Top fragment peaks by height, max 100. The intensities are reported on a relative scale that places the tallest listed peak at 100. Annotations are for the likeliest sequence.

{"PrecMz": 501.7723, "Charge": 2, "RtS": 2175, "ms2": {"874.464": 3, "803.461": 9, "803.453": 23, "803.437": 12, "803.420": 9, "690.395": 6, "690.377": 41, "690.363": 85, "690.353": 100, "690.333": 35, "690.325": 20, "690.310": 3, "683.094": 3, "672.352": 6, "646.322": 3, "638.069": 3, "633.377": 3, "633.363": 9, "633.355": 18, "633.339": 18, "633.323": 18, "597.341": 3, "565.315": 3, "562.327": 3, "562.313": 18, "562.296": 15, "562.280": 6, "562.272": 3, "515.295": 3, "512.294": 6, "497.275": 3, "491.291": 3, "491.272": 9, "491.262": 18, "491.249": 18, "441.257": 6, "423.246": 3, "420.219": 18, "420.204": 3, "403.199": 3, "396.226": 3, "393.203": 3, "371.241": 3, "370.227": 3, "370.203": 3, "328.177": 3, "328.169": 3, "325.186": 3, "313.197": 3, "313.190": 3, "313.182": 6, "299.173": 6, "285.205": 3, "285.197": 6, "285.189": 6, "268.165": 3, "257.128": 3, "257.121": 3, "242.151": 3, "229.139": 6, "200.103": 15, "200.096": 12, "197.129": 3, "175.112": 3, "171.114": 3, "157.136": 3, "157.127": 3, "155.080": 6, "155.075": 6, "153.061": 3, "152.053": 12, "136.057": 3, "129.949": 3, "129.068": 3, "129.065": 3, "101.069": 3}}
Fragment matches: {"a(2)": 101.07, "b(2)": 129.07, "b(3)": 200.10, "internal ALG": 242.15, "b(4)": 313.19, "b(5)": 370.20, "y(4)-NH3": 403.20, "y(4)": 420.22, "y(5)": 491.26, "y(6)": 562.30, "b(8)-H2O": 565.32, "y(7)": 633.34, "y(8)-H2O": 672.35, "y(8)": 690.35, "y(9)": 803.44, "y(10)": 874.46}
Call: GAALGAAAGTSR, probability 99%
Monoisotopic mass: 1001.5254 Da; Precursor error: +4.6 ppm; Bonds covered: 7 of 11; Neutral mass: 1001.530 Da; Order not shown by the fragments: G1-A2, G9-R12

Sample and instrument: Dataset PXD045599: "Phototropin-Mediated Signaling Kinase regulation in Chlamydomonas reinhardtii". The sample was obtained from Chlamydomonas reinhardtii. Digestion: trypsin. Spectra were acquired on TripleTOF 5600.